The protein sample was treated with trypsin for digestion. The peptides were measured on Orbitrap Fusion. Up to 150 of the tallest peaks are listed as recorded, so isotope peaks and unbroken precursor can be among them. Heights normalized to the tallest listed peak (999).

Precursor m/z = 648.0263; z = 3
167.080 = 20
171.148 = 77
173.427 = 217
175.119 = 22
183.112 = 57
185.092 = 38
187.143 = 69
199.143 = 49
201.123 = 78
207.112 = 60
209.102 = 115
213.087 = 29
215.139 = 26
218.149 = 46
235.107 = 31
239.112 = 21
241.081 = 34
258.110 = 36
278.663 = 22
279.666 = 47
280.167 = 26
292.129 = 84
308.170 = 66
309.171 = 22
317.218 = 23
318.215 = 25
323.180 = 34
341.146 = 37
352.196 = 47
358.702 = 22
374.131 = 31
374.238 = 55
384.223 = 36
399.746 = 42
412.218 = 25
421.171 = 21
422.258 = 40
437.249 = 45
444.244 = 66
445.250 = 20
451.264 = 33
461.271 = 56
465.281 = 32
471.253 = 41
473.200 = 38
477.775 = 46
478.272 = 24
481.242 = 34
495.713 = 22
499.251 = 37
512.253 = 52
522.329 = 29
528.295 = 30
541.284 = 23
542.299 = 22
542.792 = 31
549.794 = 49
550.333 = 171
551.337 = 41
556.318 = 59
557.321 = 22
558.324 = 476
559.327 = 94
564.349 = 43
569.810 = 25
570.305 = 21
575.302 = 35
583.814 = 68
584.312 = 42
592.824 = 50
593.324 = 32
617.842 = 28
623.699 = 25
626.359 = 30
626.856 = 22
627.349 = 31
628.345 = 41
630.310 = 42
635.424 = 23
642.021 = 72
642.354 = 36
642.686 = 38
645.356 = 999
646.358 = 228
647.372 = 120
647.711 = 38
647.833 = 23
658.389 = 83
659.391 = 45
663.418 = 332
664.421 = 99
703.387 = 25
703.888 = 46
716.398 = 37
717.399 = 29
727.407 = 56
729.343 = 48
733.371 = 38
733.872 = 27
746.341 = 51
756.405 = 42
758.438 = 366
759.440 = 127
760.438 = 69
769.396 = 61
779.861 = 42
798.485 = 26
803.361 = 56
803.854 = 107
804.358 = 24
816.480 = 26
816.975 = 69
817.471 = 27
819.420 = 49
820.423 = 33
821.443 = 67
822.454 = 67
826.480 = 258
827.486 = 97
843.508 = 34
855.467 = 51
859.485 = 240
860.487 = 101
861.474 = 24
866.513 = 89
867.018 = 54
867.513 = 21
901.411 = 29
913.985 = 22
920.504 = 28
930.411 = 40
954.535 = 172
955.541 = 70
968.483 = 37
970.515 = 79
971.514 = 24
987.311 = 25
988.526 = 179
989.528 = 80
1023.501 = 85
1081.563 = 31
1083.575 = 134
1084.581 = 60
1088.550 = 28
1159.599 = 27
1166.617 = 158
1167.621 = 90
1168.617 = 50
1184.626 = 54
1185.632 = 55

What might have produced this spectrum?
VVTHLLYQETISPSGGIK [confident, 99%]

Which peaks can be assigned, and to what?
[(167.08, "internal SP-H2O"), (171.15, "a2"), (183.11, "internal VT-H2O"), (185.09, "internal SP"), (187.14, "internal TI-CO"), (199.14, "b2"), (201.12, "internal VT"), (215.14, "internal TI"), (239.11, "internal TH"), (279.67, "y6²⁺"), (280.17, "y6²⁺+i"), (292.13, "internal YQ"), (317.22, "y3"), (323.18, "y7²⁺"), (352.20, "internal THL"), (374.24, "y4"), (412.22, "internal PSGGI"), (421.17, "internal YQE"), (437.25, "b4"), (444.24, "y5-NH3"), (445.25, "y5-NH3+i"), (451.26, "internal VTHL"), (461.27, "y5"), (465.28, "internal THLL"), (477.78, "b8²⁺"), (478.27, "b8²⁺+i"), (542.30, "b9²⁺"), (549.79, "y11-H2O²⁺"), (550.33, "b5"), (551.34, "b5+i"), (558.32, "y6"), (559.33, "y6+i"), (583.81, "b10-H2O²⁺"), (584.31, "b10-H2O²⁺+i"), (592.82, "b10²⁺"), (593.32, "b10²⁺+i"), (627.35, "y7-H2O"), (635.42, "a6"), (642.02, "precursor-H2O³⁺"), (642.35, "precursor-H2O³⁺+i"), (642.69, "precursor-H2O³⁺+2i"), (645.36, "y7"), (646.36, "y7+i"), (663.42, "b6"), (664.42, "b6+i"), (758.44, "y8"), (759.44, "y8+i"), (760.44, "y8+2i"), (798.49, "a7"), (826.48, "b7"), (827.49, "b7+i"), (859.49, "y9"), (860.49, "y9+i"), (954.54, "b8"), (955.54, "b8+i"), (970.52, "y10-H2O"), (971.51, "y10-H2O+i"), (988.53, "y10"), (989.53, "y10+i"), (1083.58, "b9"), (1084.58, "b9+i"), (1166.62, "b10-H2O"), (1167.62, "b10-H2O+i"), (1168.62, "b10-H2O+2i"), (1184.63, "b10"), (1185.63, "b10+i")]